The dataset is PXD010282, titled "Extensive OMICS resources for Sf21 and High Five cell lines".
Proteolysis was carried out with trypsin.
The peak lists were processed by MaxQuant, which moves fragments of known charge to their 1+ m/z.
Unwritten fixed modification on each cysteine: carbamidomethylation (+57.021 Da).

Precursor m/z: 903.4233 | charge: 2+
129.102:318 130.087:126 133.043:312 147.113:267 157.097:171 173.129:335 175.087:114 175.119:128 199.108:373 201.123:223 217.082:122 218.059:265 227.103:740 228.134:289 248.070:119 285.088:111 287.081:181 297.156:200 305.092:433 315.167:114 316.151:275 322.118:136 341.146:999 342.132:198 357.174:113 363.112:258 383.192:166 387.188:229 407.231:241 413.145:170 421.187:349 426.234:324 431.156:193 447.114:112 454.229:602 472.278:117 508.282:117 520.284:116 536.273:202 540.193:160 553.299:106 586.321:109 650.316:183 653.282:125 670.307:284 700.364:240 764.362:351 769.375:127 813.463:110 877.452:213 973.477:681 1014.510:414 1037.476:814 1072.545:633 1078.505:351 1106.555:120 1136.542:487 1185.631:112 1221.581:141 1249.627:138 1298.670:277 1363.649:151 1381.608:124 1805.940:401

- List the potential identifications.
  1. TDPENLVCINNEM[Oxidation]IK, probability 99%

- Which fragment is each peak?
  129.10 -> y1-H2O | 130.09 -> y1-NH3 | 133.04 -> Imm-C(cam) | 147.11 -> y1 | 217.08 -> b2 | 341.15 -> int(PEN) | 342.13 -> int(DPE) | 357.17 -> int(ENL) | 407.23 -> y3 | 454.23 -> int(PENL) | 472.28 -> y4-CH4SO | 536.27 -> y4 | 540.19 -> b5-NH3 | 553.30 -> int(PENLV) | 586.32 -> y5-CH4SO | 650.32 -> y5 | 653.28 -> b6-NH3 | 670.31 -> b6 | 700.36 -> y6-CH4SO | 764.36 -> y6 | 769.38 -> b7 | 877.45 -> y7 | 973.48 -> y8-CH4SO | 1037.48 -> y8 | 1072.55 -> y9-CH4SO | 1136.54 -> y9 | 1185.63 -> y10-CH4SO | 1249.63 -> y10 | 1381.61 -> b12-H2O

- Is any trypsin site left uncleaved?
  No, none.

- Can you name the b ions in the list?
  b2, b6 and b7.